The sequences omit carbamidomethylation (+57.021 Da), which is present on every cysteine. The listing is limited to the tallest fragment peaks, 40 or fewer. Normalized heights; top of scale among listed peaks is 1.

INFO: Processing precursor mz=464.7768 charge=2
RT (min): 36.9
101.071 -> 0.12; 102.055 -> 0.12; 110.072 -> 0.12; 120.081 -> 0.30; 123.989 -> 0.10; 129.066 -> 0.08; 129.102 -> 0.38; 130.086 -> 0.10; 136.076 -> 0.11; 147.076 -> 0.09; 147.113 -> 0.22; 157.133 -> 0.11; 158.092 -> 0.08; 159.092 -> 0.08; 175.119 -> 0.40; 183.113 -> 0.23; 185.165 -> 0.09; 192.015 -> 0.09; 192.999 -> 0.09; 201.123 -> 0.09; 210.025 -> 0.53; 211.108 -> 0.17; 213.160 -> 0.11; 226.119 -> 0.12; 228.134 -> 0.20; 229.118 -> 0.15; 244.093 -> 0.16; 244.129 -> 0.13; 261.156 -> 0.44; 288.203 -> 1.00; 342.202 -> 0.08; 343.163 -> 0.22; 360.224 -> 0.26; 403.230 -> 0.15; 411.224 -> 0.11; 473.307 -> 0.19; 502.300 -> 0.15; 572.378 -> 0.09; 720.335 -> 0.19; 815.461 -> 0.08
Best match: LNEVIVNK (0.99)
Calculated monoisotopic mass: 927.5389 Da
Explained intensity: 36%
Observed mass: 927.539 Da
Order not shown by the fragments: none
Interpreted peaks:
ion	m/z
y1	147.113
y2	261.156
y3	360.224
y4	473.307
y5	572.378
y7	815.461
b2	228.134
y1-H2O	129.102
y1-NH3	130.086
y2-NH3	244.129
b2-NH3	211.108
int(EVI)	342.202
int(NEV)	343.163
Imm-E	102.055

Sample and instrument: Derived from Mus musculus. The sample: strain: C57BL/6J; material: hippocampus; time: 7 days after status epilepticus induction. Peptides were produced with trypsin as the protease. The mass spectrometer used for acquisition was Q Exactive.